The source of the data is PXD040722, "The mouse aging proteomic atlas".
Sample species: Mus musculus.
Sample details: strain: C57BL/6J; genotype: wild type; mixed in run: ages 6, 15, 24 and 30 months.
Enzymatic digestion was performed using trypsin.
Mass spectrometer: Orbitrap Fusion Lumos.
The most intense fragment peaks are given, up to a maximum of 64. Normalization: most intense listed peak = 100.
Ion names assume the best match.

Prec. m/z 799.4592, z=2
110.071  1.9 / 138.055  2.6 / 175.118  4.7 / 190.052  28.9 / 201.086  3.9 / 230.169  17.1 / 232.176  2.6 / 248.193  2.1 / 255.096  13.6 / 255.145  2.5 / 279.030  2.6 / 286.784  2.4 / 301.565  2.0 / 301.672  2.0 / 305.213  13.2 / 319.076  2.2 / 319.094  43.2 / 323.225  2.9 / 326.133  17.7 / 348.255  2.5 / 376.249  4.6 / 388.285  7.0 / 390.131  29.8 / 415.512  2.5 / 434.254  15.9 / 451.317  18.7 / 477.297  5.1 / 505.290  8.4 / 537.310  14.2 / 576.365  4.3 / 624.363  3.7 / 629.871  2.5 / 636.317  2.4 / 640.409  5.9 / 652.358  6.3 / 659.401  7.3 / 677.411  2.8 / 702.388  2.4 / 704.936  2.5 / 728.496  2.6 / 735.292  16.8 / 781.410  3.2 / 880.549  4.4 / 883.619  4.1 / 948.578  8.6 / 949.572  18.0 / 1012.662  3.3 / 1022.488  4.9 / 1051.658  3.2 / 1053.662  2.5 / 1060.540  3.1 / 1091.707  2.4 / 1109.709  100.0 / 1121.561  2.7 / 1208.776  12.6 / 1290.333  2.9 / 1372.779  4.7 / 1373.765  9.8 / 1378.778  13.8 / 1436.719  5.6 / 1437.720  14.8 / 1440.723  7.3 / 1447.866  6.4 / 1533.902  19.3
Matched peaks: {"451.317": "y1", "883.619": "y2", "1012.662": "y3", "1109.709": "y4", "1208.776": "y5", "640.409": "y6²⁺", "704.936": "y7²⁺", "190.052": "b1", "319.094": "b2", "390.131": "b3", "1091.707": "y4-H2O", "255.096": "b2-CH4SO", "326.133": "b3-CH4SO", "201.086": "int(EA)", "659.401": "int(PEK[TMTpro])", "305.213": "cleaved tag"}
Candidate: [Acetyl]-M[Oxidation]EAVPEK[TMTpro]K[TMTpro]
Confidence in the match: 99%
Elemental formula: C58[13C]14H122N12[15N]4O21S
Calculated mass: 1596.9042 Da
Protein match: Large ribosomal subunit protein uL30 (Rpl7, P14148)
Protein's organism: Mus musculus
Observed mass: 1596.904 Da